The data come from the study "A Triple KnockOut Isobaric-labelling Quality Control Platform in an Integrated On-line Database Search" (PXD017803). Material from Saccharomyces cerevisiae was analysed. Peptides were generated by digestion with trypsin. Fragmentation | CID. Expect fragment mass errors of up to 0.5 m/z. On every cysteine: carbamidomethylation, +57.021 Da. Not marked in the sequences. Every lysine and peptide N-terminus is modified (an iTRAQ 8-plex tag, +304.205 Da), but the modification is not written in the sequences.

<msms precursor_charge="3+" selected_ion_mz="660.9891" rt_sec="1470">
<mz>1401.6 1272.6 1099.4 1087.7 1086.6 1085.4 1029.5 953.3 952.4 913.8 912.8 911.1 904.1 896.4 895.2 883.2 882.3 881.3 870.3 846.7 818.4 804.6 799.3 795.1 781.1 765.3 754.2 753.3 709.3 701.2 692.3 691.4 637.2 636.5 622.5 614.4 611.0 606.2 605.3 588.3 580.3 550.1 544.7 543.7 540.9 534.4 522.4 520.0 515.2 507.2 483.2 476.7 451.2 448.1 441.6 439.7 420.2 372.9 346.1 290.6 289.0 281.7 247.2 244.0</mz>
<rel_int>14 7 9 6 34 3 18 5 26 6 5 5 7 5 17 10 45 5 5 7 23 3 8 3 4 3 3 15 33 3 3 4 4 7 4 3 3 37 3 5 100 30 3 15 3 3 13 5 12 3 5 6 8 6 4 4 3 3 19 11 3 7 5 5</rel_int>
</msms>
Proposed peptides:
#1 DSVFEFGWEPHGNR | 99%
Modifications: only the fixed ones | Formula: C83[13C]7H125N24[15N]O26 | Monoisotopic mass: 1979.9433 Da | Error: +1.1 ppm | Share of listed intensity explained: 75% | Bond coverage: 13 of 13 | From protein: Eukaryotic translation initiation factor 3 subunit B (PRT1, P06103) | Position in protein: 487-500 | Neutral mass: 1979.945 Da | Residues the ladder does not order: none
Annotated peaks: 580.3 (y5+) | 882.3 (b5+) | 606.2 (b3+) | 1086.6 (b7+) | 709.3 (y6+) | 550.1 (y9++) | 952.4 (y8+) | 818.4 (b11++) | 346.1 (y3+) | 1029.5 (b6+) | 543.7 (b7++) | 753.3 (b4+) | 1401.6 (b9+) | 515.2 (b6++ or y13-H2O+++) | 290.6 (y5++) | 883.2 (b5+ 13C) | 1099.4 (y9+) | 1272.6 (b8+) | 904.1 (b13++) | 476.7 (y8++) | 448.1 (y7++) | 1087.7 (b7+ 13C) | 483.2 (y4+) | 588.3 (b3-H2O+) | 953.3 (y8+ 13C) | 701.2 (b9++) | 754.2 (b4+ 13C) | 507.2 (b2+) | 420.2 (b1+) | 289.0 (y2+)